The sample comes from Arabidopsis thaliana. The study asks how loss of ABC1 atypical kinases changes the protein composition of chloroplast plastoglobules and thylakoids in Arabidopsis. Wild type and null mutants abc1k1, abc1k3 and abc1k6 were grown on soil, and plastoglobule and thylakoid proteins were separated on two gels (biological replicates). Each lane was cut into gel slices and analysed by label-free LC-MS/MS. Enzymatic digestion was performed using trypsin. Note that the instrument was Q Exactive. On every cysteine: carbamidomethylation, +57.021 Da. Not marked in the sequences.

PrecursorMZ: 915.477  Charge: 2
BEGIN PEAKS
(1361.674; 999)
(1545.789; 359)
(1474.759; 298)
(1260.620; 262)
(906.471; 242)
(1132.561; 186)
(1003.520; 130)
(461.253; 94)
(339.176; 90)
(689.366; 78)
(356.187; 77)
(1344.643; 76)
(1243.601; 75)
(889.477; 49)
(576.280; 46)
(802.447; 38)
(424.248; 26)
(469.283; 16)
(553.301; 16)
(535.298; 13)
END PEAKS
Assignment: QGVAITQENSLLDNTAR
Assignment confidence: 0.99
Other candidates: nothing close
PTMs: none
Matched intensity: 96%
Bond coverage: 11 of 16
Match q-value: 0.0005
Order not fixed by the main ion series: Q1-V3, N14-R17
Assignments: 356.187 (b4), 461.253 (y4), 469.283 (b5), 553.301 (b6-NH3), 576.280 (y5), 689.366 (y6), 802.447 (y7), 889.477 (y8), 906.471 (p-H2O^2), 1003.520 (y9), 1132.561 (y10), 1243.601 (y11-NH3), 1260.620 (y11), 1344.643 (y12-NH3), 1361.674 (y12), 1474.759 (y13), 1545.789 (y14)